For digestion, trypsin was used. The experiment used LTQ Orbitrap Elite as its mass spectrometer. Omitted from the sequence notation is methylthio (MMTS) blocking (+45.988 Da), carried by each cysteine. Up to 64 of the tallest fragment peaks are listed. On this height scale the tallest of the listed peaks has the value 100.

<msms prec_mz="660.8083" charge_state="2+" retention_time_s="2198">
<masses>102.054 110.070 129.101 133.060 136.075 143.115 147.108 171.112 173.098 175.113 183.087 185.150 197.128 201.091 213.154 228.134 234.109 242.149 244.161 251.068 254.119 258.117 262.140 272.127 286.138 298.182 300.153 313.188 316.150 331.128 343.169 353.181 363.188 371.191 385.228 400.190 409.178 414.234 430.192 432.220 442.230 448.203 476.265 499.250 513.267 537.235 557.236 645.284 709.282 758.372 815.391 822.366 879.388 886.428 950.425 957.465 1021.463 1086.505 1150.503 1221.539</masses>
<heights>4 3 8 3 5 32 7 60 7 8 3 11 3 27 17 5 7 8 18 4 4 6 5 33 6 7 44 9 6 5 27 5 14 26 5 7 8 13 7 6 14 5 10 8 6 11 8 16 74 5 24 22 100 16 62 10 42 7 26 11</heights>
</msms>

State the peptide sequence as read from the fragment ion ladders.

Precursor m/z 660.8083 at 2+ works out to 1319.602 Da neutral mass.

y ions in order from the C-terminus, measured from water plus a proton (19.018):
y2 262.140: +243.122 = a gap that fits D + K, or R + S (order open)
y3 409.178: +147.038 = M(+15.99)
y4 537.235: +128.057 = Q
y6 709.282: +172.047 = a gap that fits D + G (order open)
y7 822.366: +113.084 = L/I
y8 879.388: +57.022 = G
y9 950.425: +71.037 = A
y10 1021.463: +71.038 = A
y11 1150.503: +129.040 = E
y12 1221.539: +71.036 = A
From the final y ion to the whole peptide (MH+): 99.07 = V

Beginning at a proton (1.007), read the b ions from the N-terminus:
b2 171.112: +170.105 = a gap that fits A + V, or G + L/I (order open)
b3 300.153: +129.041 = E
b4 371.191: +71.038 = A
b5 442.230: +71.039 = A
b6 499.250: +57.020 = G

Combined: VAEAAGL{172.047}QM(ox){243.122}. These steps give only the mass of each gap. Each L may be isoleucine.

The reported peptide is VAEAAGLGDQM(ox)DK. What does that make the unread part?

GD weighs 172.048, for the gap of 172.047.
DK weighs 243.122, for the gap of 243.122.
Peptide mass: 1319.603 Da (calculated).

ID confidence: very high
Ions assigned: {"879.388": "y8", "709.282": "y6", "950.425": "y9", "171.112": "b2", "300.153": "b3", "1021.463": "y10", "143.115": "a2", "371.191": "b4", "1150.503": "y11", "815.391": "y8-CH4SO", "822.366": "y7", "645.284": "y6-CH4SO", "886.428": "y9-CH4SO", "442.230": "b5", "414.234": "a5", "537.235": "y4", "1221.539": "y12", "957.465": "y10-CH4SO", "313.188": "int(AAGL)", "499.250": "b6", "409.178": "y3", "129.101": "y1-H2O", "242.149": "int(AGL)", "1086.505": "y11-CH4SO", "286.138": "int(LGD)", "262.140": "y2", "353.181": "b4-H2O", "758.372": "y7-CH4SO", "228.134": "int(GLG)", "102.054": "E immonium"}